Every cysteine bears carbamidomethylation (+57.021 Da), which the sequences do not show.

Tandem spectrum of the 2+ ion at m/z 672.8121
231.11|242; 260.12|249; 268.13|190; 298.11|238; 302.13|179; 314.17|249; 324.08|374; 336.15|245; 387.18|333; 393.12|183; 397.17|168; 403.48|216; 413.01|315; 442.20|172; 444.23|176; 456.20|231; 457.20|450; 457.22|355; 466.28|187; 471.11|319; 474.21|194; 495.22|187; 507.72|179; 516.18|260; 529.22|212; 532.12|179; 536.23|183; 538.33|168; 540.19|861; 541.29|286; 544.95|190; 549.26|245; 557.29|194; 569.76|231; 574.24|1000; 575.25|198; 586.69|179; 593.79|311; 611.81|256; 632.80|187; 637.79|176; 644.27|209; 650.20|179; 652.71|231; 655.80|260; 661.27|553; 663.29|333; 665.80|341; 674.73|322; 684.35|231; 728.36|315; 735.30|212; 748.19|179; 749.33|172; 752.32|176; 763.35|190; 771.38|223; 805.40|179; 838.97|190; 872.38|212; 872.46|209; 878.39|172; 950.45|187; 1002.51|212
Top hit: DVATSPISPTENN
ID confidence: 0.65
Peak annotations: b3-H2O (268.13); b4 (387.18); b5-H2O (456.20); b5 (474.21); y5 (574.24); y6 (661.27); b7 (684.35); b8 (771.38)

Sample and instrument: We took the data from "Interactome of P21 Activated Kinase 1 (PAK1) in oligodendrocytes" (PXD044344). The sample under study is from Rattus norvegicus. Sample conditions: material: primary oligodendrocyte culture cells; treatment: anti-PAK1 immunoprecipitation; time: 4 days in vitro; extract: PAK1 immunoprecipitate, in-gel trypsin digest. Digestion: trypsin. Analysis was carried out on timsTOF Pro.